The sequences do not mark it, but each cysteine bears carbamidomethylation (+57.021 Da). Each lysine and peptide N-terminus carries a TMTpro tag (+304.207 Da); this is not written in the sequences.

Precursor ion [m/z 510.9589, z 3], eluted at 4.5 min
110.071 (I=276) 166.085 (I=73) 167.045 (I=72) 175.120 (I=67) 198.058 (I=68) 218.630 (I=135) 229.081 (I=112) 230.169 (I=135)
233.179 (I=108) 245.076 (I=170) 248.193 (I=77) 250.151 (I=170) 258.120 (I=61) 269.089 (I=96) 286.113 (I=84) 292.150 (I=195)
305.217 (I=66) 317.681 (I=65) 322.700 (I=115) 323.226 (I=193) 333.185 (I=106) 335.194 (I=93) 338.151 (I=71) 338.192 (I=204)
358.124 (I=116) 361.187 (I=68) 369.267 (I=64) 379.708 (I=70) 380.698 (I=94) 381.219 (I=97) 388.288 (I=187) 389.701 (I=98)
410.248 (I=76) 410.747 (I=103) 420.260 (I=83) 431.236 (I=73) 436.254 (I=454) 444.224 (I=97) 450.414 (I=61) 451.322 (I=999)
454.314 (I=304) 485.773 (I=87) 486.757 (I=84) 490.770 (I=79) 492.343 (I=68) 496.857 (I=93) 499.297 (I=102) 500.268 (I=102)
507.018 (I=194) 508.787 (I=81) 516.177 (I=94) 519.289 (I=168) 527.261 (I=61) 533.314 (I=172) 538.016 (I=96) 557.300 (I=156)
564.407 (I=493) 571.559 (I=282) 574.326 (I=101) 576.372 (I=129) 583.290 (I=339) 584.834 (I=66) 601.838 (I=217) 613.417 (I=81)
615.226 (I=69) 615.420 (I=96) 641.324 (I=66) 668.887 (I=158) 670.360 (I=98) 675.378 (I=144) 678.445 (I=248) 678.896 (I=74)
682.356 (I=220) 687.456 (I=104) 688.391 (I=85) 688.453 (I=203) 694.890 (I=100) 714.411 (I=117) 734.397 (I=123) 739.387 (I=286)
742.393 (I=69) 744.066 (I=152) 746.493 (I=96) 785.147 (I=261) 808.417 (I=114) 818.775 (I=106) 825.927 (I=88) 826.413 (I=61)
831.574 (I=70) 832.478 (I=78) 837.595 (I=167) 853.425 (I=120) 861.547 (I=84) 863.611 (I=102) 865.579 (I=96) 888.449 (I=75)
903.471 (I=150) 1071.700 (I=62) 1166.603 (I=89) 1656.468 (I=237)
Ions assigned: 451.322 y1 +K | 564.407 y2 +L | 678.445 y3 +N | 436.254 b1 +M | 583.290 b2 +M[+15.9949] | 682.356 b3 +V | 739.387 b4 +G | 853.425 b5 +N | 832.478 y5-NH3 | 519.289 b2-CH4SO | 675.378 b4-CH4SO | 903.471 b6-CH4SO | 286.113 GNN internal | 305.217 intact tag
Peptide: MM[+15.9949]VGNNLK (confidence 98%)
Modifications: oxidation on M2
Explained intensity: 28%
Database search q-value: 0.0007
Protein's organism: Homo sapiens

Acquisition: Species: Homo sapiens. Sample conditions: run type: fraction series; material: spinal cord tissue; extract: high-pH reversed-phase peptide fraction; fraction: 23. Enzyme used for proteolysis: trypsin. Peptides were fragmented with HCD and the spectra were recorded on Orbitrap Astral.